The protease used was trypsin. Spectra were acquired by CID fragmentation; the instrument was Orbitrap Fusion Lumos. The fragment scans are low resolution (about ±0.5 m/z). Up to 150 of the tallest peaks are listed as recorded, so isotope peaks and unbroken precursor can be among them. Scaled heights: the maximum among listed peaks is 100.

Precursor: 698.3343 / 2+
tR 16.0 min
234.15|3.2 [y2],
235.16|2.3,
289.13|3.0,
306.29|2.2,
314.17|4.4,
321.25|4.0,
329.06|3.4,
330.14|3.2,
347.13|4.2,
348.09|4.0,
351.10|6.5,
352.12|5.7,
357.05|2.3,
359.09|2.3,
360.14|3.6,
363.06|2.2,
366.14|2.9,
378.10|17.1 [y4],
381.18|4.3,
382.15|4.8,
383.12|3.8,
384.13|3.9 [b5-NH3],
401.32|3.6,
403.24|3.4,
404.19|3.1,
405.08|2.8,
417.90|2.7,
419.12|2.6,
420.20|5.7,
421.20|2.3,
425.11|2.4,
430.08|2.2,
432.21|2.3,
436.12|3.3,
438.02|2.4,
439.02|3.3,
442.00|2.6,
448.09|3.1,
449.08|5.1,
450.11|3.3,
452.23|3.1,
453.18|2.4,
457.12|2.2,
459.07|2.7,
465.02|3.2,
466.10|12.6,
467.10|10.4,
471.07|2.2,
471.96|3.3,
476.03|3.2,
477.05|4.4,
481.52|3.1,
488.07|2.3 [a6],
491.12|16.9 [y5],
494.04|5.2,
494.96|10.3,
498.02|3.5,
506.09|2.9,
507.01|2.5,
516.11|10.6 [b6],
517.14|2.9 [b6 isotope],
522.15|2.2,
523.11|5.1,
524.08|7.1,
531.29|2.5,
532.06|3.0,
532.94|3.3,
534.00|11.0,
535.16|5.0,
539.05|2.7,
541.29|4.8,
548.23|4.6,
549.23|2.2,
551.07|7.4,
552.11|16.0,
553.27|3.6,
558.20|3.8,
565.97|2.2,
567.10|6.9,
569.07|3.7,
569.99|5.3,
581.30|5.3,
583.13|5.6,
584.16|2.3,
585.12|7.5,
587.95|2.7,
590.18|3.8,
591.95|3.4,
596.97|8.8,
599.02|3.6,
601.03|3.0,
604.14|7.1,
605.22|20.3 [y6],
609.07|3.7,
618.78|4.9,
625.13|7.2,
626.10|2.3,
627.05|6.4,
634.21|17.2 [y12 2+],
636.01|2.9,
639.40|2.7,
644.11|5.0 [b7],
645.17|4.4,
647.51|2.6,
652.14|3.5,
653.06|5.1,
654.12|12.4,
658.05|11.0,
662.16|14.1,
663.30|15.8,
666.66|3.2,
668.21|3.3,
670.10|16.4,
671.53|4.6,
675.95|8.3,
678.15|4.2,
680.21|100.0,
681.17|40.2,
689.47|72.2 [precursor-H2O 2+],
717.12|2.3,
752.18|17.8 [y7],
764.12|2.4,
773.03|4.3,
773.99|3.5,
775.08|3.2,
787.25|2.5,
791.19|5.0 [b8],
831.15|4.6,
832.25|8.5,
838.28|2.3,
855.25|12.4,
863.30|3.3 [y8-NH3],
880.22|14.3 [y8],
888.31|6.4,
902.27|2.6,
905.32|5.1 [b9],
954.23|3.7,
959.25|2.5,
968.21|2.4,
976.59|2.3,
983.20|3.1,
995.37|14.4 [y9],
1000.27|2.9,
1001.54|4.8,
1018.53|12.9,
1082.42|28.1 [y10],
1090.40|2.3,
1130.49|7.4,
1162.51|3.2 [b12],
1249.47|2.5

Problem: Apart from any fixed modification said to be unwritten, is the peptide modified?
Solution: No reportable modification.

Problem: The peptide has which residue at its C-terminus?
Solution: That is lysine (K).

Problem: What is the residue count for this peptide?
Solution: 14 amino acid residues.

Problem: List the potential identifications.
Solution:
- AGGQSDQFNLGSSK (confidence 0.90)

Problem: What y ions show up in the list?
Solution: y2, y4, y5, y6, y7, y8, y9, y10 and y12.